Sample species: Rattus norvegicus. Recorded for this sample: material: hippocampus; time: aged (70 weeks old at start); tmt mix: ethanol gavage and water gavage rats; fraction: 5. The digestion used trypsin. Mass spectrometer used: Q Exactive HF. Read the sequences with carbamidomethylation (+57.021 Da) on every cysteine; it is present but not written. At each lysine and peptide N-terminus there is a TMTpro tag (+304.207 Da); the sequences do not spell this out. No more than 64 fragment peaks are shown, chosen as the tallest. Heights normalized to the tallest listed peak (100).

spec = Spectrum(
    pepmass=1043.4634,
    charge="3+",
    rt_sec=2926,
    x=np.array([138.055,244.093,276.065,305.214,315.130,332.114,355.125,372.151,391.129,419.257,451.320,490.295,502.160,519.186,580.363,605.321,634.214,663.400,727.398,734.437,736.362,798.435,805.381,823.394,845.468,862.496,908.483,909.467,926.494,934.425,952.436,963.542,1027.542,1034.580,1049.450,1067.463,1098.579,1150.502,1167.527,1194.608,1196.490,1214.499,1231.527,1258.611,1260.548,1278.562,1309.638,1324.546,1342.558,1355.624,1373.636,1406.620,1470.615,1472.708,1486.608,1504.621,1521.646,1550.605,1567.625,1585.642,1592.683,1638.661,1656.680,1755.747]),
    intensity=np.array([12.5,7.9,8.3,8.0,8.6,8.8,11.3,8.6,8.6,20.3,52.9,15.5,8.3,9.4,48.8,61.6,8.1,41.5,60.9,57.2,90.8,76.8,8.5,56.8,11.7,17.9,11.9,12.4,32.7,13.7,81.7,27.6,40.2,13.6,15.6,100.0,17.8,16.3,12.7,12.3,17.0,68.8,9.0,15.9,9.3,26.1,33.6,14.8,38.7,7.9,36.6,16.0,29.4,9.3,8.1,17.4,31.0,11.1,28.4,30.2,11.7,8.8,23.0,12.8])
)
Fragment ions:
y1	451.320
y2	580.363
y3	727.398
y4	798.435
y5	926.494
y6	1027.542
y7	1098.579
y8	1258.611
y9	1373.636
y10	1472.708
b1	419.257
b2	490.295
b3	605.321
b4	736.362
b5	823.394
b6	952.436
b7	1067.463
b8	1214.499
b9	1342.558
b10	1470.615
b11	1585.642
b12	1656.680
b13	1755.747
y3-CH4SO	663.400
y4-CH4SO	734.437
y5-CH4SO	862.496
y5-H2O	908.483
y5-NH3	909.467
y6-CH4SO	963.542
y7-CH4SO	1034.580
y8-CH4SO	1194.608
y9-CH4SO	1309.638
y9-H2O	1355.624
b5-H2O	805.381
b6-H2O	934.425
b7-H2O	1049.450
b8-CH4SO	1150.502
b8-H2O	1196.490
b9-CH4SO	1278.562
b9-H2O	1324.546
b10-CH4SO	1406.620
b11-CH4SO	1521.646
b11-H2O	1567.625
b12-CH4SO	1592.683
b12-H2O	1638.661
QD internal	244.093
DC internal	276.065
QDA internal	315.130
QQD internal	372.151
DM(+15.99)Q internal	391.129
DM(+15.99)QQ internal	519.186
tag ion	305.214
Putative IDs:
- NADMSEDM(+15.99)QQDAVDCATQAM(+15.99)EK - 99%
Modifications: oxidation on M8 and oxidation on M20; Monoisotopic mass: 3127.3699 Da; Precursor mass error: -0.5 ppm; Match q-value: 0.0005; From protein: Dynein light chain 2, cytoplasmic (Dynll2, Q78P75); Precursor neutral mass: 3127.368 Da; Order not shown by the fragments: none